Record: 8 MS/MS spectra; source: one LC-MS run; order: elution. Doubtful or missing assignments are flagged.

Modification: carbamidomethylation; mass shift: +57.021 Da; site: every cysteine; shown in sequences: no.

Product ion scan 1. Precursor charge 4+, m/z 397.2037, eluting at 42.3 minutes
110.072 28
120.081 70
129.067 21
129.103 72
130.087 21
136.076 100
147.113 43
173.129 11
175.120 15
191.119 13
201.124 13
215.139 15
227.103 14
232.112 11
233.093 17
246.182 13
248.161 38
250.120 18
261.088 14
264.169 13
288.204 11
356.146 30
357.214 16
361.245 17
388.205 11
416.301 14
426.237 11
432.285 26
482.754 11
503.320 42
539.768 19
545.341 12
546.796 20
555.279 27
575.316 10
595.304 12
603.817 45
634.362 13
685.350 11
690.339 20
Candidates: {"TNYNERFDEIRK via the M+1 peak": 0.98}
Theoretical neutral mass: 1583.7692 Da
Backbone bonds with an ion: 6 of 11
Fragment matches:
110.072 28 unassigned
120.081 70 F immonium
129.067 21 unassigned
129.103 72 y1-H2O+
130.087 21 y1-NH3+
136.076 100 Y immonium
147.113 43 y1+
173.129 11 unassigned
175.120 15 unassigned
191.119 13 unassigned
201.124 13 unassigned
215.139 15 unassigned
227.103 14 unassigned
232.112 11 unassigned
233.093 17 unassigned
246.182 13 unassigned
248.161 38 unassigned
250.120 18 unassigned
261.088 14 unassigned
264.169 13 y4-H2O++
288.204 11 unassigned
356.146 30 unassigned
357.214 16 unassigned
361.245 17 unassigned
388.205 11 unassigned
416.301 14 y3+
426.237 11 unassigned
432.285 26 unassigned
482.754 11 unassigned
503.320 42 unassigned
539.768 19 unassigned
545.341 12 y4+
546.796 20 y8++
555.279 27 unassigned
575.316 10 unassigned
595.304 12 y9-NH3++
603.817 45 y9++
634.362 13 unassigned
685.350 11 y10++
690.339 20 unassigned

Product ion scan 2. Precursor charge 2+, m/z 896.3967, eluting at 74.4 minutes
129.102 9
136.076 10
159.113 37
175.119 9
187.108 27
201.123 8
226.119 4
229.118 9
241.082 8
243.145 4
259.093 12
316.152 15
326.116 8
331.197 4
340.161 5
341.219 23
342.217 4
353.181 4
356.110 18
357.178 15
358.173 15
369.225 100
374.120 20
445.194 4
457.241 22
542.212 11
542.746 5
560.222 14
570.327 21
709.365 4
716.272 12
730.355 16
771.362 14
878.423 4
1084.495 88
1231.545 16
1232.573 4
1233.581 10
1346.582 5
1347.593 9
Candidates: {"SVEEDFPTDGTEDPPR via the M+1 peak": 0.99}
Theoretical neutral mass: 1789.7643 Da
Backbone bonds with an ion: 8 of 15
Fragment matches:
129.102 9 unassigned
136.076 10 unassigned
159.113 37 a2+
175.119 9 y1+
187.108 27 b2+
201.123 8 internal VE-CO
226.119 4 unassigned
229.118 9 internal VE
241.082 8 internal EE-H2O
243.145 4 unassigned
259.093 12 internal EE
316.152 15 b3+
326.116 8 unassigned
331.197 4 unassigned
340.161 5 unassigned
341.219 23 unassigned
342.217 4 unassigned
353.181 4 unassigned
356.110 18 internal EED-H2O
357.178 15 unassigned
358.173 15 unassigned
369.225 100 y3+
374.120 20 internal EED
445.194 4 b4+
457.241 22 unassigned
542.212 11 b5-H2O+
542.746 5 y10++
560.222 14 b5+
570.327 21 unassigned
709.365 4 unassigned
716.272 12 unassigned
730.355 16 unassigned
771.362 14 y7+
878.423 4 unassigned
1084.495 88 y10+
1231.545 16 y11+
1232.573 4 unassigned
1233.581 10 unassigned
1346.582 5 y12+
1347.593 9 y12+ isotope

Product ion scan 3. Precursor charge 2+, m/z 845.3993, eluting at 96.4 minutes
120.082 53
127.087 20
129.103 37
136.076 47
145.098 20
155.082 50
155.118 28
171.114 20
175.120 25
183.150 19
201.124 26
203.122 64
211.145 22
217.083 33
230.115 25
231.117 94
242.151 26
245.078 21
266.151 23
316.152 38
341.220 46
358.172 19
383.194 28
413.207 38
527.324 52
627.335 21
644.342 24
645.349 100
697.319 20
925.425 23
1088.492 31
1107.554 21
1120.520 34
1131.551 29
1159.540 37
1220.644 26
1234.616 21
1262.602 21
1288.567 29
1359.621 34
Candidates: no reliable match

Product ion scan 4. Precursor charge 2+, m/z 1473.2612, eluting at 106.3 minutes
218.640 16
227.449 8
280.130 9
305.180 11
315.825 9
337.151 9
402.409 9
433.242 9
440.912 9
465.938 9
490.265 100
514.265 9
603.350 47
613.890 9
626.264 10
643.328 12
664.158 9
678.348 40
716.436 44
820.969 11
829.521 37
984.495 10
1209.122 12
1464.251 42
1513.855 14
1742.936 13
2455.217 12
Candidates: {"ATVELEATCNLNDAKEEQVLLLGQTGK via the M+1 peak": 0.90}
Theoretical neutral mass: 2943.4859 Da
Backbone bonds with an ion: 9 of 26
Fragment matches:
218.640 16 unassigned
227.449 8 unassigned
280.130 9 unassigned
305.180 11 y3+
315.825 9 unassigned
337.151 9 unassigned
402.409 9 unassigned
433.242 9 y4+
440.912 9 unassigned
465.938 9 unassigned
490.265 100 y5+
514.265 9 unassigned
603.350 47 y6+
613.890 9 unassigned
626.264 10 unassigned
643.328 12 b6+
664.158 9 unassigned
678.348 40 unassigned
716.436 44 y7+
820.969 11 unassigned
829.521 37 y8+
984.495 10 unassigned
1209.122 12 unassigned
1464.251 42 p-NH3++
1513.855 14 y14+
1742.936 13 y16+
2455.217 12 b22+

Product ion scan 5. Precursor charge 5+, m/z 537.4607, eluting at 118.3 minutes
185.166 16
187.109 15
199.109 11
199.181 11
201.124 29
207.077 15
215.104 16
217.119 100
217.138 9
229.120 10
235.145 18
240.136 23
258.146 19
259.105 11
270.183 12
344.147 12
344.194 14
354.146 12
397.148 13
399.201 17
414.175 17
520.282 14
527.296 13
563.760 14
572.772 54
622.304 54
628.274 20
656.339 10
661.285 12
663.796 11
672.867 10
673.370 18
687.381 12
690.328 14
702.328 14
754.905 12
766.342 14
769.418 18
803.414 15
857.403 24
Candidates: {"AGGNNFLDHEAEAIVDEMLEKHDK via the M+1 peak": 0.90}
Theoretical neutral mass: 2681.2391 Da
Backbone bonds with an ion: 9 of 23
Fragment matches:
185.166 16 unassigned
187.109 15 unassigned
199.109 11 unassigned
199.181 11 unassigned
201.124 29 unassigned
207.077 15 unassigned
215.104 16 unassigned
217.119 100 unassigned
217.138 9 unassigned
229.120 10 unassigned
235.145 18 unassigned
240.136 23 unassigned
258.146 19 unassigned
259.105 11 unassigned
270.183 12 unassigned
344.147 12 internal VDE
344.194 14 unassigned
354.146 12 unassigned
397.148 13 b5-NH3+
399.201 17 y3+
414.175 17 b5+
520.282 14 unassigned
527.296 13 y4+
563.760 14 unassigned
572.772 54 y9++
622.304 54 y10++
628.274 20 b12++
656.339 10 y5+
661.285 12 unassigned
663.796 11 b13++
672.867 10 unassigned
673.370 18 unassigned
687.381 12 unassigned
690.328 14 unassigned
702.328 14 unassigned
754.905 12 unassigned
766.342 14 unassigned
769.418 18 y6+
803.414 15 unassigned
857.403 24 unassigned

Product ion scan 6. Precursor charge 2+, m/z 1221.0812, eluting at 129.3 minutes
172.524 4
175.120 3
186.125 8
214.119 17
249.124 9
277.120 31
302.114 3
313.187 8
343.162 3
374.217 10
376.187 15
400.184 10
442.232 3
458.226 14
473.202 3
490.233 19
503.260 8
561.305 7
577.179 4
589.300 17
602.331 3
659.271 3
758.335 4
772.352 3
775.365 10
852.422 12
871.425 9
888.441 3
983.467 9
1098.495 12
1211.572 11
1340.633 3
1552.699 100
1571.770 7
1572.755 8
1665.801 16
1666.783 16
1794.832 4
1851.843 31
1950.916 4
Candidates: {"FEVNVGELPDEIDMSYVEQAR via the M+1 peak": 0.99}
Theoretical neutral mass: 2439.1264 Da
Backbone bonds with an ion: 16 of 20
Fragment matches:
172.524 4 unassigned
175.120 3 y1+
186.125 8 internal VN-CO
214.119 17 internal VN
249.124 9 a2+
277.120 31 b2+
302.114 3 unassigned
313.187 8 internal VNV
343.162 3 internal EVN
374.217 10 y3+
376.187 15 b3+
400.184 10 internal NVGE
442.232 3 internal EVNV
458.226 14 unassigned
473.202 3 b4-NH3+
490.233 19 b4+
503.260 8 y4+
561.305 7 a5+
577.179 4 unassigned
589.300 17 b5+
602.331 3 y5+
659.271 3 unassigned
758.335 4 b7-NH3+
772.352 3 unassigned
775.365 10 b7+
852.422 12 y7+
871.425 9 b8-NH3+
888.441 3 b8+
983.467 9 y8+
1098.495 12 y9+
1211.572 11 y10+
1340.633 3 y11+
1552.699 100 y13+
1571.770 7 unassigned
1572.755 8 unassigned
1665.801 16 y14+
1666.783 16 unassigned
1794.832 4 y15+
1851.843 31 y16+
1950.916 4 y17+

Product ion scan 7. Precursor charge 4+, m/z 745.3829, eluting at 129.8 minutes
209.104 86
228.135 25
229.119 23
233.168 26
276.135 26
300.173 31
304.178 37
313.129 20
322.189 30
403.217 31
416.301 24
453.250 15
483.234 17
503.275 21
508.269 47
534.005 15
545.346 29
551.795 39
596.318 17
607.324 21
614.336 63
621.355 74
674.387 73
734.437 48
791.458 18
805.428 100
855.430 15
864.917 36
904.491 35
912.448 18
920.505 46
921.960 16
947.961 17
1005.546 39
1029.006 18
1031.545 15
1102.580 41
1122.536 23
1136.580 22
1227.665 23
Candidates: {"HALWILGEYADSKEDIMTVMEEIRK via the M+1 peak": 0.99}
Theoretical neutral mass: 2976.4725 Da
Backbone bonds with an ion: 17 of 24
Fragment matches:
209.104 86 b2+
228.135 25 unassigned
229.119 23 internal DI
233.168 26 unassigned
276.135 26 unassigned
300.173 31 internal LW
304.178 37 b3-H2O+
313.129 20 unassigned
322.189 30 b3+
403.217 31 y6++
416.301 24 y3+
453.250 15 unassigned
483.234 17 unassigned
503.275 21 y8++
508.269 47 b4+
534.005 15 unassigned
545.346 29 y4+
551.795 39 unassigned
596.318 17 unassigned
607.324 21 unassigned
614.336 63 unassigned
621.355 74 b5+
674.387 73 y5+
734.437 48 b6+
791.458 18 b7+
805.428 100 y6+
855.430 15 unassigned
864.917 36 b15++
904.491 35 y7+
912.448 18 y15++
920.505 46 b8+
921.960 16 unassigned
947.961 17 y16++
1005.546 39 y8+
1029.006 18 unassigned
1031.545 15 unassigned
1102.580 41 unassigned
1122.536 23 y19++
1136.580 22 y9+
1227.665 23 unassigned

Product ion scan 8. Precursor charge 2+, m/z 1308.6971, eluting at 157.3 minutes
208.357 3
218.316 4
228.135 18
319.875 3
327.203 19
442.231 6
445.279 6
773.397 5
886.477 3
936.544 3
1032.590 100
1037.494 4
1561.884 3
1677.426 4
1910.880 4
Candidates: {"INVIDVNDNGPWFVPPFFVGQIK via the M+1 peak": 0.55}
Fragment matches:
208.357 3 unassigned
218.316 4 unassigned
228.135 18 b2+
319.875 3 unassigned
327.203 19 b3+
442.231 6 internal NVID
445.279 6 y4+
773.397 5 unassigned
886.477 3 unassigned
936.544 3 unassigned
1032.590 100 y9+
1037.494 4 b10-NH3+
1561.884 3 unassigned
1677.426 4 unassigned
1910.880 4 unassigned

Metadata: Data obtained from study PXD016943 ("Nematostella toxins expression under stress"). Source species: Nematostella vectensis. Experimental condition: material: whole polyps (3 females pooled); strain: North Carolina population; treatment: control (20 °C, normal conditions). The protein sample was treated with trypsin for digestion. Acquisition details: instrument Q Exactive, fragmentation HCD.